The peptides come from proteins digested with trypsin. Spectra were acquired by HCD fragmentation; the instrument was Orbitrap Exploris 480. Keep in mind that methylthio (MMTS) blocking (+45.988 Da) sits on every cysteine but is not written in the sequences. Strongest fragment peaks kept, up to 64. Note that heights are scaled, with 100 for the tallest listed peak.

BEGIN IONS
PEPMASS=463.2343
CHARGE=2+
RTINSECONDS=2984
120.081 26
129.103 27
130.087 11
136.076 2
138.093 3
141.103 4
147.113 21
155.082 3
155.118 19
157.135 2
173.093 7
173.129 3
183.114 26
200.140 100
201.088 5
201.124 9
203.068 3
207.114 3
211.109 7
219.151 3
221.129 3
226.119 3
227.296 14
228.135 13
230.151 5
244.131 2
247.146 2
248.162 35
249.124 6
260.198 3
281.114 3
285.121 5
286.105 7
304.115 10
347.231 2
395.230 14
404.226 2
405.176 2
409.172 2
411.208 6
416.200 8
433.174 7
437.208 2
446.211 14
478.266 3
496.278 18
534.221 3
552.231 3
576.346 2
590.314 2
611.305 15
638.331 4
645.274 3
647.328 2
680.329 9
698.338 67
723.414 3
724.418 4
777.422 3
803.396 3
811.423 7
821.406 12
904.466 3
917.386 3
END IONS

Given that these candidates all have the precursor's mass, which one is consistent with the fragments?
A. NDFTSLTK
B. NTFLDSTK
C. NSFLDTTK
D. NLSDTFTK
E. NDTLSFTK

D
Totals of matched b and y ions: 3 for A, 3 for B, 3 for C, 8 for D and 4 for E.

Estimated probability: 99%
Peak annotations:
120.08	immonium F
129.10	y1-H2O
130.09	y1-NH3
147.11	y1
173.13	internal LS-CO
183.11	internal LS-H2O
200.14	a2
201.12	internal LS
203.07	internal SD
211.11	b2-NH3
221.13	internal TF-CO
228.14	b2
230.15	y2-H2O
248.16	y2
249.12	internal TF
286.11	internal SDT-H2O
304.12	internal SDT
395.23	y3
478.27	y4-H2O
496.28	y4
611.31	y5
680.33	y6-H2O
698.34	y6
811.42	y7